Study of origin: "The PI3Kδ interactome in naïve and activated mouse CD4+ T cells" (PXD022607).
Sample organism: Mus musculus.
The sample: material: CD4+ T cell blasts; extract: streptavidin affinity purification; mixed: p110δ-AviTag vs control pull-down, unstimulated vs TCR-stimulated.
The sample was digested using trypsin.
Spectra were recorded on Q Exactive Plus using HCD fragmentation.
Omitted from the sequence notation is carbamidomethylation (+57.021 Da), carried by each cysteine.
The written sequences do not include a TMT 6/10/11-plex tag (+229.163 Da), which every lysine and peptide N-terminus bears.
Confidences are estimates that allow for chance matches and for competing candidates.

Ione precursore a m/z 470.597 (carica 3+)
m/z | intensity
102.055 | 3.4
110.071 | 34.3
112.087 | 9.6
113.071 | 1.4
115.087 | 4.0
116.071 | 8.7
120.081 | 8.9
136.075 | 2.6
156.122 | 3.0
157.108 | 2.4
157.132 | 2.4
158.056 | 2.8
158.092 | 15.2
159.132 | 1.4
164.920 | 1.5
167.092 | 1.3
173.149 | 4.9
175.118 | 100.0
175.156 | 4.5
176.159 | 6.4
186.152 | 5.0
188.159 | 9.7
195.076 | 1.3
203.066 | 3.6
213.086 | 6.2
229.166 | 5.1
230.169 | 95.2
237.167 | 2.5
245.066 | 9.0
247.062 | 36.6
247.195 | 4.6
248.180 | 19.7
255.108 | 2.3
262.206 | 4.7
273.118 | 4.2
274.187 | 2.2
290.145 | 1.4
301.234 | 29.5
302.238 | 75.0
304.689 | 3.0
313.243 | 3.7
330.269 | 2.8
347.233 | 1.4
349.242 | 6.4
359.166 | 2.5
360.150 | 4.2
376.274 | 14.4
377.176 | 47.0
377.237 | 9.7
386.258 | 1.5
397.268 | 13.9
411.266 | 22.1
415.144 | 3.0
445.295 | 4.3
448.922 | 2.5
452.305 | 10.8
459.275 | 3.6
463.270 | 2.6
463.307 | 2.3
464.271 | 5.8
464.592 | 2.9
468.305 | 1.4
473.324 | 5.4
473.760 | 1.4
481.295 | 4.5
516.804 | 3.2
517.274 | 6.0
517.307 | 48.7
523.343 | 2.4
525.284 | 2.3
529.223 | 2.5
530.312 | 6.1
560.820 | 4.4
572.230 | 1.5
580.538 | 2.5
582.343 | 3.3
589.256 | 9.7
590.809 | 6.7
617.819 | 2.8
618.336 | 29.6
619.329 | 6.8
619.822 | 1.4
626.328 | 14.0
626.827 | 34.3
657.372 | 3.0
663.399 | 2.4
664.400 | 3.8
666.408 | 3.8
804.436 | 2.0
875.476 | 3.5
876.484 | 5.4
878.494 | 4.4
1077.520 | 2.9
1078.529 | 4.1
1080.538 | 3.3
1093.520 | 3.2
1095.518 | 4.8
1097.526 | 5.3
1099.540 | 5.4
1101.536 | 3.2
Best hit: FSKPDSDR, secure
Formula: C56[13C]8H102N14[15N]2O19 | Calculated monoisotopic mass: 1408.7716 Da | Bonds covered: 6 of 7 | Residues the ladder does not order: P4-D5
Marked peaks: 175.118 -> y1; 230.169 -> cleaved tag; 517.307 -> b5^2+; 377.176 -> y3; 618.336 -> b7^2+; 411.266 -> b3^2+; 158.092 -> y1-NH3; 377.237 -> b1; 589.256 -> y5; 112.087 -> imm(R-NH3); 120.081 -> imm(F); 349.242 -> a1; 517.274 -> y7^2+; 464.271 -> b2; 560.820 -> b6^2+; 273.118 -> y2-NH3; 360.150 -> y3-NH3; 415.144 -> internal-PDSD; 657.372 -> internal-SKPD; 464.592 -> parent-H2O^3+; 359.166 -> y3-H2O; 157.108 -> y1-H2O; 572.230 -> y5-NH3; 290.145 -> y2; 473.760 -> y6^2+